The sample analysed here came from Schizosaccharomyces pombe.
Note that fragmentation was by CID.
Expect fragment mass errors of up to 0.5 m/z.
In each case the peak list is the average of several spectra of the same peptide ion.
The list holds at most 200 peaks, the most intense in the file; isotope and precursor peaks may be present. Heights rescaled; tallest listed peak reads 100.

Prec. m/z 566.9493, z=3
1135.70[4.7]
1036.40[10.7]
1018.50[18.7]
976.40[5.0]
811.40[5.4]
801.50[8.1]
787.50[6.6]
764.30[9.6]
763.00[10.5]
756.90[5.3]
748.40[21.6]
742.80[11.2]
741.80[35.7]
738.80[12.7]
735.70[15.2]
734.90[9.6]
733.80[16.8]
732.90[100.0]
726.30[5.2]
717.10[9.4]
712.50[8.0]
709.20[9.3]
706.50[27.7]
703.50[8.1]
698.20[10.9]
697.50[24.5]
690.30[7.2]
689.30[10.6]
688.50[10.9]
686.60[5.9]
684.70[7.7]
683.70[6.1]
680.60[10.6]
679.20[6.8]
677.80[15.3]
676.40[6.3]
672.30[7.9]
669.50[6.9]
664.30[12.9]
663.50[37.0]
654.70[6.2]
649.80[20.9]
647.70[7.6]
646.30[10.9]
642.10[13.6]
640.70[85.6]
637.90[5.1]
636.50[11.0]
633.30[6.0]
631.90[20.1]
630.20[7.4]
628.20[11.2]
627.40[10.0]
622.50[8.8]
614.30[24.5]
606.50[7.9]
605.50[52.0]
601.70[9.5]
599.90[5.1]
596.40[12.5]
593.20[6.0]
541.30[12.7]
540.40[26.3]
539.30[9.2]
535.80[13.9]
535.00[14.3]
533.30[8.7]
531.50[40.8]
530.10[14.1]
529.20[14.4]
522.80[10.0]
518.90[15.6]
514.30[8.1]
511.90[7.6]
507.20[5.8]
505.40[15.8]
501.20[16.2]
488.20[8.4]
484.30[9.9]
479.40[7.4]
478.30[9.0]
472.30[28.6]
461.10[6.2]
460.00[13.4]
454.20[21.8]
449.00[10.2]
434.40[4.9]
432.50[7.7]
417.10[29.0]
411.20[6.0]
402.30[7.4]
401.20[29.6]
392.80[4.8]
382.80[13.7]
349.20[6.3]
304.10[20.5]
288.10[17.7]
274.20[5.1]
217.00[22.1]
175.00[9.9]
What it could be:
#1 SEALASFGDGTVFIER | firm
Elemental formula: C75H115N19O26
Monoisotopic mass: 1697.8261 Da
Backbone bonds with an ion: 11 of 15
Protein's organism: Schizosaccharomyces pombe
Matched peaks: [(175.00, "y1"), (217.00, "b2"), (288.10, "b3"), (304.10, "y2"), (401.20, "b4"), (402.30, "b4 isotope"), (411.20, "y7 2+"), (417.10, "y3"), (454.20, "b5-H2O"), (472.30, "b5"), (518.90, "b11 2+"), (605.50, "y11-H2O 2+"), (614.30, "y11 2+"), (642.10, "b13 2+"), (646.30, "y5-NH3"), (649.80, "y12 2+"), (663.50, "y5"), (706.50, "y13 2+ or b7"), (732.90, "y14-H2O 2+"), (741.80, "y14 2+"), (763.00, "b15 2+"), (764.30, "y6"), (1036.40, "b11"), (1135.70, "b12")]